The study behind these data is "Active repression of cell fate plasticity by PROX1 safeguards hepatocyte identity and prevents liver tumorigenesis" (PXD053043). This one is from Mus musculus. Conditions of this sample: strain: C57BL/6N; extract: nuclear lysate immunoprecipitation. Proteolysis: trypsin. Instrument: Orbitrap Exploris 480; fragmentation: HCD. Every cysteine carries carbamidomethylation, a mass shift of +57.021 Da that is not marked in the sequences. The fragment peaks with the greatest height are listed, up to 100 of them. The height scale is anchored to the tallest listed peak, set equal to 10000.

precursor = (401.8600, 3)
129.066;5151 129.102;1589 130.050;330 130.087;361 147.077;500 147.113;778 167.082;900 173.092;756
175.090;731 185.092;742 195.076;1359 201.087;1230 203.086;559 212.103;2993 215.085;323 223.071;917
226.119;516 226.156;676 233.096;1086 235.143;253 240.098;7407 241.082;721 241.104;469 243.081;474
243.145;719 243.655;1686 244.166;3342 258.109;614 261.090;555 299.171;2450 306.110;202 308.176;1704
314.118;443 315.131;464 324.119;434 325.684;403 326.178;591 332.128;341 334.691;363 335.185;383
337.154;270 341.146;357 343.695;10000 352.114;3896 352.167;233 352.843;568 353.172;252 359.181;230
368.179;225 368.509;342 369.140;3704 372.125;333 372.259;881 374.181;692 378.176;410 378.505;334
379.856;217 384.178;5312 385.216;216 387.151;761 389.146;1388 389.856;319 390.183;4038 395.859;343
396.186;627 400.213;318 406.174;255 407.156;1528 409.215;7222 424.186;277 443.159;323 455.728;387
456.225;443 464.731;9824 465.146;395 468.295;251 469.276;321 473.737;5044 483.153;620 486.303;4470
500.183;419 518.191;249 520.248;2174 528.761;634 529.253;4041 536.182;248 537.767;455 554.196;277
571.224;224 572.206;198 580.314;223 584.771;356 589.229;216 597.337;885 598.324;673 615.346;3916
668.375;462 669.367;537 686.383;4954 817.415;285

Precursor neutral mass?
A neutral mass of 1202.558 Da follows from (m/z − 1.00728) × 3.

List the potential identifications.
EQEMAENKPK (99%)

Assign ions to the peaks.
y1-H2O 129.102 | y1-NH3 130.087 | y1 147.113 | internal-AE-CO 173.092 | internal-MA-CO 175.090 | internal-AE 201.087 | internal-MA 203.086 | y2-H2O 226.156 | internal-EM-CO 233.096 | y4-NH3^2 235.143 | b2-H2O 240.098 | b2-NH3 241.082 | internal-EM-H2O 243.081 | internal-NK 243.145 | y4^2 243.655 | y2 244.166 | b2 258.109 | internal-EM 261.090 | y5-H2O^2 299.171 | y5^2 308.176 | internal-EMA-H2O 314.118 | internal-AEN 315.131 | internal-EMA 332.128 | y6-H2O^2 334.691 | y6-NH3^2 335.185 | y6^2 343.695 | b3-H2O 369.140 | y3 372.259 | b3 387.151 | internal-QEM 389.146 | p-H2O^3 395.859 | p-NH3^3 396.186 | y7-H2O^2 400.213 | y7^2 409.215 | y8-H2O^2 464.731 | y4-H2O 468.295 | y4-NH3 469.276 | y8^2 473.737 | y4 486.303 | b4-H2O 500.183 | b4 518.191 | y9-H2O^2 528.761 | y9-NH3^2 529.253 | y9^2 537.767 | b5-H2O 571.224 | b5-NH3 572.206 | b5 589.229 | y5-H2O 597.337 | y5-NH3 598.324 | y5 615.346 | y6-H2O 668.375 | y6 686.383

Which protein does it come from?
Prospero homeobox protein 1 (Prox1, P48437), residues 317 to 326.

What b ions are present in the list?
b2, b3, b4 and b5.

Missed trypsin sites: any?
The peptide contains none.

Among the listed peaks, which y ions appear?
y1, y2, y3, y4, y5, y6, y7, y8 and y9.